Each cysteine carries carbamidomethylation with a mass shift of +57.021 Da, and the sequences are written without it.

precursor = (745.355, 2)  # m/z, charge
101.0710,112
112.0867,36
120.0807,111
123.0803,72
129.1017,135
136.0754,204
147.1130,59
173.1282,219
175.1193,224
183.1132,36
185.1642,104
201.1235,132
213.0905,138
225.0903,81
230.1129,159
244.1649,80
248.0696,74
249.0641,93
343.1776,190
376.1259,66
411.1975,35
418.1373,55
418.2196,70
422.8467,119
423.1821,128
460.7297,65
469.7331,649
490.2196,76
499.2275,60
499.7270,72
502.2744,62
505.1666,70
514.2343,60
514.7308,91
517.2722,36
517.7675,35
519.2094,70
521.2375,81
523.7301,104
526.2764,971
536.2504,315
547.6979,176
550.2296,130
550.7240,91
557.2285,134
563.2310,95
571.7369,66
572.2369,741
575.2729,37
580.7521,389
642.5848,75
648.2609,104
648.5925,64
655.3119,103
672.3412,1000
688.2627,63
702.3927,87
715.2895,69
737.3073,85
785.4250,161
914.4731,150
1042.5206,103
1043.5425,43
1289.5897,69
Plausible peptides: {"SISCQEIPGQQSR": "near certain, 99%"}
Molecular formula: C59H100N20O23S
Share of listed intensity explained: 27%
From protein: Properdin (CFP, P27918)
Species: Homo sapiens
Measured neutral mass: 1488.695 Da
Residues whose order the peaks leave open: S1-I2, S3-C4, P8-S12
Fragment ions:
101.0710,112 [immonium Q]
112.0867,36 [immonium R-NH3]
120.0807,111 [?]
123.0803,72 [?]
129.1017,135 [?]
136.0754,204 [?]
147.1130,59 [?]
173.1282,219 [a2]
175.1193,224 [y1]
183.1132,36 [b2-H2O]
185.1642,104 [?]
201.1235,132 [b2]
213.0905,138 [?]
225.0903,81 [?]
230.1129,159 [?]
244.1649,80 [?]
248.0696,74 [?]
249.0641,93 [?]
343.1776,190 [?]
376.1259,66 [int(SCQ)]
411.1975,35 [int(PGQQ)]
418.1373,55 [int(CQE)]
418.2196,70 [?]
422.8467,119 [?]
423.1821,128 [?]
460.7297,65 [?]
469.7331,649 [?]
490.2196,76 [?]
499.2275,60 [?]
499.7270,72 [?]
502.2744,62 [?]
505.1666,70 [?]
514.2343,60 [?]
514.7308,91 [?]
517.2722,36 [?]
517.7675,35 [?]
519.2094,70 [?]
521.2375,81 [?]
523.7301,104 [?]
526.2764,971 [?]
536.2504,315 [?]
547.6979,176 [?]
550.2296,130 [?]
550.7240,91 [?]
557.2285,134 [?]
563.2310,95 [?]
571.7369,66 [?]
572.2369,741 [?]
575.2729,37 [?]
580.7521,389 [?]
642.5848,75 [?]
648.2609,104 [?]
648.5925,64 [?]
655.3119,103 [y6-NH3]
672.3412,1000 [y6]
688.2627,63 [b6-NH3]
702.3927,87 [?]
715.2895,69 [?]
737.3073,85 [?]
785.4250,161 [y7]
914.4731,150 [y8]
1042.5206,103 [y9]
1043.5425,43 [?]
1289.5897,69 [y11]

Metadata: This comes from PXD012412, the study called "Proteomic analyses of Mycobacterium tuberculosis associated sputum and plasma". Species listed for the study: Mycobacterium tuberculosis and Homo sapiens. Conditions of this sample: material: blood plasma; extract: FASP tryptic digest. Proteolytic enzyme: trypsin. Acquisition: HCD on Q Exactive.